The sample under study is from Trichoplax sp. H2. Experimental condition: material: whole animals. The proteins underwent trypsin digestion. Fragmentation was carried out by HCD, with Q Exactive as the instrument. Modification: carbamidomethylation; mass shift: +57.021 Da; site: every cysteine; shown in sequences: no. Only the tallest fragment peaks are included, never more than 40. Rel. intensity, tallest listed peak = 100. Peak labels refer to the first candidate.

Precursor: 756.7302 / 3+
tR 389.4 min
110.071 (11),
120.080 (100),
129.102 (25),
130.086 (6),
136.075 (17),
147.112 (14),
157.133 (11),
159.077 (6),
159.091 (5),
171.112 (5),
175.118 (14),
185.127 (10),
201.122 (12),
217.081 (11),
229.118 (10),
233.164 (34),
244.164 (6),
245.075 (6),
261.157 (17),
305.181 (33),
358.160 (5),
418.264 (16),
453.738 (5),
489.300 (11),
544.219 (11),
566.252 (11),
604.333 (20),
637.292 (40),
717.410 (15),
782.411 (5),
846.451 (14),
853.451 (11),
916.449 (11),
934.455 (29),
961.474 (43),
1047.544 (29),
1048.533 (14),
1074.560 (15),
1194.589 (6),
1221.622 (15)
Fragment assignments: 110.071 imm. H, 120.080 imm. F, 129.102 y1-H2O, 130.086 y1-NH3, 147.112 y1, 157.133 int. AI-CO, 159.077 int. GT, 171.112 b2, 185.127 int. AI, 201.122 y4-NH3 2+, 217.081 int. DE-CO, 229.118 int. ID, 233.164 int. IF-CO, 245.075 int. DE, 261.157 int. IF, 305.181 y3, 358.160 int. IDE, 418.264 y4, 489.300 y5, 566.252 b5, 604.333 y6, 637.292 b6, 717.410 y7, 846.451 y8, 916.449 b9-H2O, 934.455 b9, 961.474 y9, 1047.544 b10, 1074.560 y10, 1221.622 y11
Potential peptides:
* VAEEHAPSIIFIDEIDAIGTK 99%
Mods: none | Formula: C102H162N24O34 | Theoretical neutral mass: 2267.1685 Da | Matched intensity: 86% | Bond coverage: 14 of 20 | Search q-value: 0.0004 | Residues the ladder does not order: V1-A2, E3-H5, P7-I9, G19-T20